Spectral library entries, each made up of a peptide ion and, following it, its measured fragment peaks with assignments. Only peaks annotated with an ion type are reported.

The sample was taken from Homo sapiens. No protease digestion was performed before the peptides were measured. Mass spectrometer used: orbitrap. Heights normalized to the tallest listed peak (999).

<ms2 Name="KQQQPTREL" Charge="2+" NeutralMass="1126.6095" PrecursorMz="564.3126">
<moz>84.045 84.081 86.097 101.071 101.108 102.055 239.150 240.135 257.162 385.220 496.252 555.299 615.345 725.393 726.386 743.404 853.456 854.445 871.463 979.487 981.509 982.492 996.527 999.527 1127.618</moz>
<int>74 381 36 55 40 96 63 87 42 38 21 22 402 18 54 137 28 49 458 19 101 76 26 243 999</int>
<ann>"imm. E-H2O" "imm. K-NH3" "imm. L/I" "imm. Q" "a1" "imm. E" "b2-H2O" "b2-NH3" "b2" "b3" "b4-NH3" "precursor-H2O^2+" "y5" "y6-H2O" "y6-NH3" "y6" "y7-H2O" "y7-NH3" "y7" "b8-NH3" "y8-H2O" "y8-NH3" "b8" "y8" "precursor"</ann>
</ms2>
Chance of being right: 99%

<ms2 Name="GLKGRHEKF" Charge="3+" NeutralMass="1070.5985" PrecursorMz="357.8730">
<moz>84.081 86.097 102.055 110.071 120.081 143.118 166.086 171.113 294.182 352.198 479.283 480.231 512.328 750.435 773.401 778.429 901.497 906.525 1014.581</moz>
<int>420 510 27 57 792 999 208 68 60 36 53 45 41 72 263 148 703 129 129</int>
<ann>"imm. K-NH3" "imm. L/I" "imm. E" "imm. H" "imm. F" "a2" "y1" "b2" "y2" "precursor-NH3^3+" "internal KGRH" "internal GRHE" "b5" "a7" "y6" "b7" "y7" "b8" "y8"</ann>
</ms2>
Chance of being right: 99%

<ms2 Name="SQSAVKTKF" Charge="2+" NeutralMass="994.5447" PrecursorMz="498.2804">
<moz>84.045 84.081 120.081 166.086 188.103 198.087 199.071 216.098 258.145 285.118 294.180 303.129 356.156 358.246 386.240 395.228 489.280 523.324 622.391 693.424 780.464</moz>
<int>119 276 257 176 35 48 212 902 107 96 66 98 78 150 123 139 33 240 161 159 999</int>
<ann>"imm. Q-NH3" "imm. K-NH3" "imm. F" "y1" "a2" "b2-H2O" "b2-NH3" "b2" "internal SAV" "b3-H2O" "y2" "b3" "b4-H2O" "internal KTK" "internal SAVK" "y3" "precursor-H2O^2+" "y4" "y5" "y6" "y7"</ann>
</ms2>
Chance of being right: 99%